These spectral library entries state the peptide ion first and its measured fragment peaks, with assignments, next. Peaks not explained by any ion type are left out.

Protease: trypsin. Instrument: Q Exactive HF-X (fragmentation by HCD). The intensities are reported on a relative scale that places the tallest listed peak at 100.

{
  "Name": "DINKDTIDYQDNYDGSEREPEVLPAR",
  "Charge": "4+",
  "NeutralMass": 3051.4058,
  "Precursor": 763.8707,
  "peaks": [[101.073,12,"Imm-Q"],[136.078,100,"Imm-Y"],[175.121,11,"y1"],[201.126,71,"a2"],[228.137,12,"int. IN"],[229.121,22,"b2"],[243.150,8,"int. NK"],[244.096,10,"int. QD"],[251.105,18,"int. DY-CO"],[279.101,8,"int. DY"],[292.134,10,"int. YQ"],[326.186,6,"y3-NH3"],[343.166,6,"b3"],[343.213,14,"y3"],[407.160,8,"int. DYQ"],[456.300,6,"y4"],[533.812,7,"y9^2"],[586.291,9,"b5"],[669.335,10,"b6-H2O"],[670.361,88,"y12^2"],[687.340,36,"b6"],[727.875,96,"y13^2"],[781.466,12,"y7"],[800.425,22,"b7"],[809.404,58,"y14^2"],[857.918,9,"y15-NH3^2"],[866.429,46,"y15^2"],[915.446,79,"b8"],[923.944,79,"y16^2"],[979.464,24,"y17-NH3^2"],[987.975,16,"y17^2"],[1069.510,16,"y18^2"],[1078.523,8,"b9"],[1127.030,7,"y19^2"]]
}
Certainty: 99%

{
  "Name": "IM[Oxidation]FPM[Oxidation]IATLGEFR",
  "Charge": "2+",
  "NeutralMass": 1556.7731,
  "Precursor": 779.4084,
  "peaks": [[120.083,28,"Imm-F"],[197.131,11,"b2-CH4SO"],[261.130,100,"b2"],[322.191,14,"y2"],[344.201,7,"b3-CH4SO"],[358.184,9,"int. PM[Oxidation]I"],[408.200,25,"b3"],[508.258,14,"y4"],[543.809,9,"y10-CH4SO^2"],[575.807,68,"y10^2"],[617.344,8,"y11-CH4SO^2"],[621.344,9,"y5"],[649.343,31,"y11^2"],[722.391,18,"y6"],[747.404,8,"p-CH4SO^2"],[793.431,31,"y7"],[906.516,16,"y8"],[1053.554,8,"y9"],[1086.608,53,"y10-CH4SO"],[1150.608,60,"y10"],[1233.674,24,"y11-CH4SO"],[1297.679,27,"y11"]]
}
Certainty: 99%

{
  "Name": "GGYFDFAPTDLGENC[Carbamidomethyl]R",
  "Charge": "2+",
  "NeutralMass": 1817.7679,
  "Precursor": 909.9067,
  "peaks": [[120.083,11,"Imm-F"],[136.078,24,"Imm-Y"],[263.106,4,"int. FD"],[278.117,14,"b3"],[397.193,5,"a4"],[410.177,4,"int. FDF"],[425.186,3,"b4"],[426.169,4,"int. YFD"],[449.197,5,"y3"],[512.219,3,"a5"],[522.200,6,"b5-H2O"],[531.243,6,"y9^2"],[540.215,7,"b5"],[635.264,10,"y5"],[659.292,3,"a6"],[687.284,4,"b6"],[730.327,4,"a7"],[740.307,3,"b7-H2O"],[748.351,15,"y6"],[758.323,7,"b7"],[863.373,4,"y7"],[964.418,2,"y8"],[1043.474,3,"y9-H2O"],[1044.457,3,"y9-NH3"],[1061.481,100,"y9"],[1132.519,29,"y10"],[1279.591,12,"y11"],[1394.620,9,"y12"]]
}
Certainty: 99%

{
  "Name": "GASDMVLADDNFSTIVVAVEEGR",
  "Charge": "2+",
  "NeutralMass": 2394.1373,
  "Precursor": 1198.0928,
  "peaks": [[120.082,13,"Imm-F"],[175.121,15,"y1"],[213.162,9,"int. VL"],[215.142,9,"int. TI"],[232.143,21,"y2"],[284.202,12,"int. VLA"],[331.128,17,"b4"],[361.186,21,"y3"],[399.229,10,"int. VLAD"],[434.172,10,"a5"],[462.171,35,"b5"],[490.231,65,"y4"],[533.243,10,"a6"],[543.227,10,"b6-H2O"],[561.241,49,"b6"],[589.302,32,"y5"],[660.340,100,"y6"],[674.324,23,"b7"],[717.368,11,"a8"],[745.363,11,"b8"],[759.405,60,"y7"],[858.487,51,"y8"],[971.559,16,"y9"],[1072.605,18,"y10"],[1159.641,42,"y11"],[1306.715,24,"y12"],[1420.744,15,"y13"],[1535.772,21,"y14"],[1650.804,48,"y15"],[1721.868,48,"y16"],[1834.944,41,"y17"]]
}
Certainty: 99%

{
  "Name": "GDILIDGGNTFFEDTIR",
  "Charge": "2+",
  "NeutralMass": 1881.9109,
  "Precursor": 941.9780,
  "peaks": [[175.121,15,"y1"],[258.148,10,"a3"],[286.143,100,"b3"],[371.234,67,"a4"],[389.257,11,"y3"],[399.229,68,"b4"],[484.320,60,"a5"],[504.286,10,"y4"],[512.316,11,"b5"],[780.399,17,"y6"],[927.465,13,"y7"],[1028.520,11,"y8"],[1199.583,12,"y10"],[1256.608,40,"y11"],[1371.636,69,"y12"],[1484.723,26,"y13"]]
}
Certainty: 99%